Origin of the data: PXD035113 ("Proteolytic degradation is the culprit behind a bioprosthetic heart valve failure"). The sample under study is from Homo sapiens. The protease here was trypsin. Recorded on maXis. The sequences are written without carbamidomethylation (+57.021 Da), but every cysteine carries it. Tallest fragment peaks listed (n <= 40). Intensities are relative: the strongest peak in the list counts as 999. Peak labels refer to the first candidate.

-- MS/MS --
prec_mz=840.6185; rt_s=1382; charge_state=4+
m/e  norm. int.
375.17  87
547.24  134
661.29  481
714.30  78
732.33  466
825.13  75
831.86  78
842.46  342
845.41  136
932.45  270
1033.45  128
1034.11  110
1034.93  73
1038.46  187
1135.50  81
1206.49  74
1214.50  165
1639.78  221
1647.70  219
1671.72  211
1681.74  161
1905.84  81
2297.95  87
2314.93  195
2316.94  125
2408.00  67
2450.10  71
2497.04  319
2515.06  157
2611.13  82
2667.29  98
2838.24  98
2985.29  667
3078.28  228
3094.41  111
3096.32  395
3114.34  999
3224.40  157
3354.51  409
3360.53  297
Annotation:
* 547.24 = y4
* 661.29 = y5
* 732.33 = y6
* 845.41 = y7
* 932.45 = y8
* 2985.29 = y25
* 1038.46 = y26+++
* 375.17 = b3
* 2314.93 = b19
* 1214.50 = b20++
* 2515.06 = b21
* 2838.24 = y24-H2O
* 3096.32 = y26-NH3
* 2297.95 = b19-NH3
* 2497.04 = b21-H2O
* 2611.13 = b22-NH3
Best hit: M[+15.9949]VQEQCCHSQLEELHCATGISLANEQDR, fairly high
Calculated mass: 3358.4435 Da | Precursor error: +0.4 ppm | Share of listed intensity explained: 47% | Bonds covered: 8 of 27 | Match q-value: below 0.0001 | Observed mass: 3358.445 Da